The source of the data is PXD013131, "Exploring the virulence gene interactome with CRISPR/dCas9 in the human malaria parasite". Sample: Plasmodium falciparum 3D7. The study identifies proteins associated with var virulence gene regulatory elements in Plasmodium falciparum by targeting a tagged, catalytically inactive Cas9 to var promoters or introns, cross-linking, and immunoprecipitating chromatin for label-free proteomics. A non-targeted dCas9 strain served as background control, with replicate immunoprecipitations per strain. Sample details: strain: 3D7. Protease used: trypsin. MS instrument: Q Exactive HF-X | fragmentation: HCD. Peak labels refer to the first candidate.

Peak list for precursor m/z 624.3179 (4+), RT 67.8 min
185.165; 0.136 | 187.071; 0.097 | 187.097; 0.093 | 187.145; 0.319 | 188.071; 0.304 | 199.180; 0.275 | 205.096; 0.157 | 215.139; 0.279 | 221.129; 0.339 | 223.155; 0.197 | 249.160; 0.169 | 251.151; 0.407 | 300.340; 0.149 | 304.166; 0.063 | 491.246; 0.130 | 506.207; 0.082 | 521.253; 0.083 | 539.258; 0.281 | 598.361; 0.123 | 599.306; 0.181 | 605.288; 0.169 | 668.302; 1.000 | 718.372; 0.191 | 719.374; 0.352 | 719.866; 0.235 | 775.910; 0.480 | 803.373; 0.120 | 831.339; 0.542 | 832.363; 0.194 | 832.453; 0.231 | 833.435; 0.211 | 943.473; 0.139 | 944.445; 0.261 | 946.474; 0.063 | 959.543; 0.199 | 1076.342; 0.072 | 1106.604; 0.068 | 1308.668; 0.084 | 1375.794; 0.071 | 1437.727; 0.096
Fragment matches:
- y4, 491.246
- y5 +N, 605.288
- y6 +L, 718.372
- y8 +KL, 959.543
- y9 +F, 1106.604
- y11 +DS, 1308.668
- y12 +E, 1437.727
- y12++, 719.374
- y13++ +I, 775.910
- y14++ +I, 832.453
- b2 +HI, 251.151
- b5 +SSN, 539.258
- b6 +E, 668.302
- b8 +YI, 944.445
- b5-H2O, 521.253
- a2, 223.155
Possible identities:
* HISSNEYIIEDSFKLLNSEQK - 99%
Modified residues: none; Chemical formula: C110H172N28O38; Precursor mass error: +1.5 ppm; Intensity explained: 49%; Bonds covered: 12 of 20; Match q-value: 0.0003; From protein: Merozoite surface protein 1 (MSP1, Q8I0U8); Position in protein: 1400-1420; Neutral mass: 2493.242 Da; Order taken from the database: H1-I2, S3-N5, D11-S12, K14-L15, S18-K21